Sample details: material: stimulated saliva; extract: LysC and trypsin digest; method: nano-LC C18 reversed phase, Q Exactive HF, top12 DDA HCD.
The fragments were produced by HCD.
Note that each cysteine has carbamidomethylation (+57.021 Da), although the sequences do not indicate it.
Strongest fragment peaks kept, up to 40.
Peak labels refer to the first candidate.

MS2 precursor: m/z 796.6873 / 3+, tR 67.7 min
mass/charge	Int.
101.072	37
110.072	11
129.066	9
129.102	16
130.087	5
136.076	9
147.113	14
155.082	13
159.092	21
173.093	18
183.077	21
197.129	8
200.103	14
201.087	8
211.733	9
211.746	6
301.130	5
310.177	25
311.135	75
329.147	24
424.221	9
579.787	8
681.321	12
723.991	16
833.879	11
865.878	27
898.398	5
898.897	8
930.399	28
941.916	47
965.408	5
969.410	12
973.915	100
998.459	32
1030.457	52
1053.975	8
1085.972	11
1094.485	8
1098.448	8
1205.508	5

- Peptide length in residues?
  Residues: 19.

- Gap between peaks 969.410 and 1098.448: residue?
  Subtraction gives 129.038, which matches the residue mass of glutamate (E) (129.043).

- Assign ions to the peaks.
  973.915 (y15 2+), 311.135 (b3-H2O), 1030.457 (y16 2+), 941.916 (y15-CH4SO 2+), 101.072 (imm. Q), 998.459 (y16-CH4SO 2+), 930.399 (y14 2+), 865.878 (y13 2+), 310.177 (y2), 329.147 (b3), 183.077 (b2-H2O), 173.093 (a2), 129.102 (y1-H2O), 200.103 (int. AQ), 147.113 (y1), 969.410 (y7), 681.321 (y5), 1085.972 (y17-NH3 2+), 833.879 (y13-CH4SO 2+), 424.221 (b4-H2O), 136.076 (imm. Y), 201.087 (b2), 898.897 (y14-CH4SO 2+ 13C), 1094.485 (y17 2+), 1098.448 (y8), 965.408 (y15-NH3 2+), 130.087 (y1-NH3), 898.398 (y14-CH4SO 2+)

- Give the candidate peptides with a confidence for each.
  {"EAQLSELRSEM(ox)ECQNQEYK": "almost certain"}

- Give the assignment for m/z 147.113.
  The signal at m/z 147.113 is annotated y1: the last residue (K), charge 1+.

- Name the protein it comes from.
  Keratin, type I cytoskeletal 13 (KRT13, P13646), residues 371 to 389.

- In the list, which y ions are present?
  y1, y2, y5, y7, y8, y13, y14, y15, y16 and y17.